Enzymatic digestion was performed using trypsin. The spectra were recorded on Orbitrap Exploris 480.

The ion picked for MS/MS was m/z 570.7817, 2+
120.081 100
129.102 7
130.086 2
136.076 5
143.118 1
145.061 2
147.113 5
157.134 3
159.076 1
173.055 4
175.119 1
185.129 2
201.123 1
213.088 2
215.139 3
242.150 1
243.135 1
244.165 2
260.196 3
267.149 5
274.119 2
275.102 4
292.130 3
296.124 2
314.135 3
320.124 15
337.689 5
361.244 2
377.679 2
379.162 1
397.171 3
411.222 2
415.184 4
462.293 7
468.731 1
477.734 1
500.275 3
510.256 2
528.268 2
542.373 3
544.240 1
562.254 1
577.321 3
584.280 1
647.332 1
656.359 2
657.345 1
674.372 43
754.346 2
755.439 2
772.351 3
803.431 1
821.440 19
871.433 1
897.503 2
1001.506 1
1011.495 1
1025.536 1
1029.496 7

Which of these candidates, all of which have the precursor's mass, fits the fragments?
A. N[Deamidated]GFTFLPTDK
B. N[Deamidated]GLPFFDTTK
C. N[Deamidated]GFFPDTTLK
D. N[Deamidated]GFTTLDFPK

Result: C, N[Deamidated]GFFPDTTLK. Compare the matched b and y ions: 6 for A, 3 for B, 12 for C and 7 for D.

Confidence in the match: very strong, 99%
Annotated peaks: imm F (120.081), y6 (674.372), y7 (821.440), b3 (320.124), y1-H2O (129.102), y4 (462.293), y1 (147.113), y6^2 (337.689), b2 (173.055), PDTT internal (415.184), y5 (577.321), y2 (260.196), PDT internal (314.135), TL internal (215.139), a3 (292.130), y3 (361.244), PDTTL internal (528.268), y1-NH3 (130.086), PD internal (213.088), y6-H2O (656.359), a2 (145.061), y7^2 (411.222), PDT-H2O internal (296.124), y7-H2O (803.431), y6-NH3 (657.345), y9 (1025.536)